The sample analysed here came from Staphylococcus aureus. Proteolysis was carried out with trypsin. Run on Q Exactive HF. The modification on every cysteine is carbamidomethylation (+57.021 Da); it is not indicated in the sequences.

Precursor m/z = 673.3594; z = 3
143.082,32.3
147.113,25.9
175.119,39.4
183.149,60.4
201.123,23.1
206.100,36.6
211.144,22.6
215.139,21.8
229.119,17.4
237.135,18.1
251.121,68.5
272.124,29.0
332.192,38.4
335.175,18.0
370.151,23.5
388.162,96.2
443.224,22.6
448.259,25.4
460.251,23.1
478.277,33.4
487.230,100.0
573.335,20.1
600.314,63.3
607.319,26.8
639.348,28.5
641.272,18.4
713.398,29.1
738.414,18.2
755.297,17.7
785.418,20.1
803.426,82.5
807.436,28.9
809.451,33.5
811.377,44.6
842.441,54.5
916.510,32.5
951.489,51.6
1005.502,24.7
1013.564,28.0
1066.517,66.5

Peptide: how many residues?
Residues: 17.

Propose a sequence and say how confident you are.
SYHVIIEYPIETLQGQK [firm]

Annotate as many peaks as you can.
147.113 is y1; 332.192 is y3; 460.251 is y4; 573.335 is y5; 803.426 is y7; 916.510 is y8; 1013.564 is y9; 388.162 is b3; 487.230 is b4; 600.314 is b5; 713.398 is b6; 842.441 is b7; 1005.502 is b8; 443.224 is y4-NH3; 785.418 is y7-H2O; 807.436 is y14-NH3^2; 370.151 is b3-H2O; 183.149 is int PI-CO; 211.144 is int PI; 215.139 is int TL; 237.135 is int HV

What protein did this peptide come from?
GTP diphosphokinase (LB359_03510, A0AAW4Y4V8), residues 117 to 133 (not unique: other genes encoding it, 3).